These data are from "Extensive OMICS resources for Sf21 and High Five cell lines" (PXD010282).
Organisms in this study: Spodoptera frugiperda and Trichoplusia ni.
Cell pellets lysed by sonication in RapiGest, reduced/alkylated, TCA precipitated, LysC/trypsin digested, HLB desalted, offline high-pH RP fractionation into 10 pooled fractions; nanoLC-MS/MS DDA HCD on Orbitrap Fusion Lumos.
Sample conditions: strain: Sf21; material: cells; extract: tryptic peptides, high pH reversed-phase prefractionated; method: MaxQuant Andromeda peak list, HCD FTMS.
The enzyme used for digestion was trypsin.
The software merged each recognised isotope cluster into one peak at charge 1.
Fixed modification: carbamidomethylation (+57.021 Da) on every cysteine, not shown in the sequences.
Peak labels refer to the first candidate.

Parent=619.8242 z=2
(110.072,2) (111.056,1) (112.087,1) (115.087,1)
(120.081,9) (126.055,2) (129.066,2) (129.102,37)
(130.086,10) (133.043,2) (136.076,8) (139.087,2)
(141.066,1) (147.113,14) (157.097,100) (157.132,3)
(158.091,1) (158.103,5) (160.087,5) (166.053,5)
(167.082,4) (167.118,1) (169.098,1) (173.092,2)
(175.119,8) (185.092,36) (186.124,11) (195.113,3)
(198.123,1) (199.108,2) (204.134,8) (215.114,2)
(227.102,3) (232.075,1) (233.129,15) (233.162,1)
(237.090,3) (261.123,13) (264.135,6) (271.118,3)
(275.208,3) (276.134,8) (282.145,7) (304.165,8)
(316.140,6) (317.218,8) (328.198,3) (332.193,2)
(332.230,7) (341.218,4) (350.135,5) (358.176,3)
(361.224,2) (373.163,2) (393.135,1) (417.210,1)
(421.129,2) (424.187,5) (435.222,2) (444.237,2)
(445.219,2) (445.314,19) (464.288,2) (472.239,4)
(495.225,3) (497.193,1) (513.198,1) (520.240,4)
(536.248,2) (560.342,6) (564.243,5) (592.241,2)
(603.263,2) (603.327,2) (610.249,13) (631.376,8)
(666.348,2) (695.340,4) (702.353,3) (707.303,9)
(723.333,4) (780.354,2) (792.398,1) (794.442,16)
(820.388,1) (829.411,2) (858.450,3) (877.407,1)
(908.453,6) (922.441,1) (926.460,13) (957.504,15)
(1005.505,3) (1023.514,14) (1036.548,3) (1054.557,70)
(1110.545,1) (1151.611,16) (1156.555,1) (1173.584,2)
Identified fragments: 129.102 (y1-H2O) | 130.086 (y1-NH3) | 136.076 (imm Y) | 147.113 (y1) | 157.097 (a2) | 158.103 (a2 isotope) | 167.082 (b2-H2O) | 167.118 (PP-CO internal) | 185.092 (b2) | 186.124 (GK internal) | 195.113 (PP internal) | 233.129 (PY-CO internal) | 261.123 (PY internal) | 264.135 (b3-H2O) | 275.208 (y2) | 282.145 (b3) | 332.230 (y3) | 350.135 (YAD internal) | 358.176 (PPY internal) | 424.187 (PYY internal) | 445.314 (y4) | 495.225 (PYYA internal) | 513.198 (YYAD internal) | 560.342 (y5) | 610.249 (PYYAD internal) | 631.376 (y6) | 707.303 (PPYYAD internal) | 723.333 (PYYADL internal) | 794.442 (y7) | 957.504 (y8) | 1036.548 (y9-H2O) | 1054.557 (y9) | 1151.611 (y10)
Rank 1: SPPYYADLGKK
Posterior probability: 99%
Runners-up: n/a
Precursor mass error: -0.4 ppm; Bonds covered: 10 of 10; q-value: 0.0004; Precursor neutral mass: 1237.634 Da; Stretches of unproven order: none